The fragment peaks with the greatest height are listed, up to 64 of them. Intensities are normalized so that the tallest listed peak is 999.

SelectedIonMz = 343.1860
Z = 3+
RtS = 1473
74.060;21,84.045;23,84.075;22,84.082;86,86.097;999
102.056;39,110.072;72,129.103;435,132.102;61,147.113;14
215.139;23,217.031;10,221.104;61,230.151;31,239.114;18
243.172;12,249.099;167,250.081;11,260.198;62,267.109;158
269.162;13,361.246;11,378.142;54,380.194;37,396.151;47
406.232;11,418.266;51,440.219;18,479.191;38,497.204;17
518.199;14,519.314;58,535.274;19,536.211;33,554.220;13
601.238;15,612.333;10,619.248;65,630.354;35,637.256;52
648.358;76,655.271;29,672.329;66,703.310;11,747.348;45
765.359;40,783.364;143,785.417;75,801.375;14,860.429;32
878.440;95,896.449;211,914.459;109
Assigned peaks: 74.060 Imm-T | 84.045 Imm-E-H2O | 84.082 Imm-K-NH3 | 86.097 Imm-L/I | 102.056 Imm-E | 110.072 Imm-H | 132.102 y1 | 215.139 a2 | 230.151 internal TK | 239.114 internal EH-CO | 243.172 y2-NH3 | 249.099 internal EH-H2O | 260.198 y2 | 267.109 internal EH | 361.246 y3 | 378.142 internal EHE-H2O | 380.194 b3 | 396.151 internal EHE | 418.266 y4 | 440.219 b8-NH3++ | 497.204 internal EHET | 519.314 y5 | 630.354 y6-H2O | 648.358 y6 | 785.417 y7 | 878.440 b8-H2O | 896.449 b8 | 914.459 y8
Putative peptide: IEHETGTKI, confident
Mods: none
Calculated monoisotopic mass: 1026.5346 Da
Precursor mass error: +1.6 ppm
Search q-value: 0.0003
From protein: Insulin-like growth factor 2 mRNA-binding protein 2 (IGF2BP2, Q9Y6M1)
Organism: Homo sapiens
Order not shown by the fragments: none

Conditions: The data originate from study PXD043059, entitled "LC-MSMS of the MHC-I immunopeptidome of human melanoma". Species sampled: Homo sapiens. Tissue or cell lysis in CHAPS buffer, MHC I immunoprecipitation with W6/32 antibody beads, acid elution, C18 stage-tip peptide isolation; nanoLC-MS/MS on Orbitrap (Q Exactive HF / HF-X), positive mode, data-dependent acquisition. Recorded for this sample: extract: MHC class I immunoprecipitated peptides. The analysis was done without digesting the sample with a protease.